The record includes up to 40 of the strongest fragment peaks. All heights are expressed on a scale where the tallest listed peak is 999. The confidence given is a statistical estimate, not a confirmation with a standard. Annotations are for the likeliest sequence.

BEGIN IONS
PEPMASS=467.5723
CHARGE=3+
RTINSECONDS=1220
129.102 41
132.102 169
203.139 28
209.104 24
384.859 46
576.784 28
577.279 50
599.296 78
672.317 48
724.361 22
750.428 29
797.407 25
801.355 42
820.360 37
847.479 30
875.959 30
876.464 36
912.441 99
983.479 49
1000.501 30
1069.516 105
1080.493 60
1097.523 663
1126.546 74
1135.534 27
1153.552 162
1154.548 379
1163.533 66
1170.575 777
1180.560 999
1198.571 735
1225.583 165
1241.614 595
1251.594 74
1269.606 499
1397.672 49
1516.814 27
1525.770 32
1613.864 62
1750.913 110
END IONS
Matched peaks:
132.102 → y1
203.139 → y2
912.441 → b7
983.479 → b8
1097.523 → b9
1198.571 → b10
1269.606 → b11
1080.493 → b9-NH3
1180.560 → b10-H2O
1251.594 → b11-H2O
1170.575 → a10
1241.614 → a11
Proposed sequence: SPRYHRDANTAL, more likely than not; alternatively EAWEEKPINTAL, less likely

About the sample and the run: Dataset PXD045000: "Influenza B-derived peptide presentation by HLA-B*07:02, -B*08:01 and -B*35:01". This sample is of Homo sapiens origin. Experimental condition: strain: C1R.B*07:02; material: B-lymphoblastoid cells; genotype: transfected with HLA-B*07:02; treatment: uninfected; extract: HLA class I peptides immunopurified with W6/32 antibody; fraction: pool 8. Prep note: protease digestion skipped. Mass spectrometer used: Q Exactive.